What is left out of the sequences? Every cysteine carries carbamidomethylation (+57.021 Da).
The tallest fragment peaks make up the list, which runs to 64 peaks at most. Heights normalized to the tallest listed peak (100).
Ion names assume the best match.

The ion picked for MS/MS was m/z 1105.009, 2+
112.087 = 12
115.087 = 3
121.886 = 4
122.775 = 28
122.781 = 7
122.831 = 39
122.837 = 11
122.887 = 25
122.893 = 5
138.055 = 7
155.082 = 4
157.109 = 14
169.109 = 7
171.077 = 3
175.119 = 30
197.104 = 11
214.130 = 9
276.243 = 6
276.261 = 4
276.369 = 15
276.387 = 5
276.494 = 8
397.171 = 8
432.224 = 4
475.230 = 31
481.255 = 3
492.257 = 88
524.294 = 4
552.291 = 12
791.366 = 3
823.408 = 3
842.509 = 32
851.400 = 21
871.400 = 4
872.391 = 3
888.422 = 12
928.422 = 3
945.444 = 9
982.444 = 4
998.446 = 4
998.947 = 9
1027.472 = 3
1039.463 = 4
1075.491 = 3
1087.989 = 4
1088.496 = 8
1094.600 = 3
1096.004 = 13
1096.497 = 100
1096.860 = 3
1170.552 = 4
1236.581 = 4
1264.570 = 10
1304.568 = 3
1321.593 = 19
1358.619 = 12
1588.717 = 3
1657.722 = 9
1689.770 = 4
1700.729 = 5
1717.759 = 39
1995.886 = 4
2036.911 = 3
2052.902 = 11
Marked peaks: 112.087 = R-NH3 immonium; 155.082 = int(GP); 157.109 = y1-H2O; 171.077 = int(P(+15.99)G); 175.119 = y1; 197.104 = b2-NH3; 214.130 = b2; 397.171 = int(PP(+15.99)GE); 475.230 = y4-NH3; 481.255 = b5; 492.257 = y4; 524.294 = a6; 552.291 = b6; 791.366 = y7; 823.408 = a9; 851.400 = b9; 871.400 = y8-NH3; 888.422 = y8; 928.422 = y9-NH3; 945.444 = y9; 982.444 = b10; 998.446 = y20++; 998.947 = y20++ isotope; 1039.463 = b11; 1096.004 = prec-H2O++; 1096.497 = prec-NH3++; 1170.552 = y11; 1236.581 = a13; 1264.570 = b13; 1304.568 = b14-NH3; 1321.593 = b14; 1358.619 = y13; 1588.717 = b17; 1657.722 = y16; 1689.770 = a18; 1700.729 = b18-NH3; 1717.759 = b18; 1995.886 = y20; 2052.902 = y21
Likeliest peptide: RGPP(+15.99)GAP(+15.99)GEMGPQGPP(+15.99)GEP(+15.99)GFR
Confidence: 70%

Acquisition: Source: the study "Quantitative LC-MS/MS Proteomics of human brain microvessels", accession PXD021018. This one is from Homo sapiens. Recorded for this sample: material: brain microvessels; extract: tryptic peptides (FASP). Enzyme used for proteolysis: trypsin. The measurements used Q Exactive HF as the mass spectrometer and HCD for fragmentation.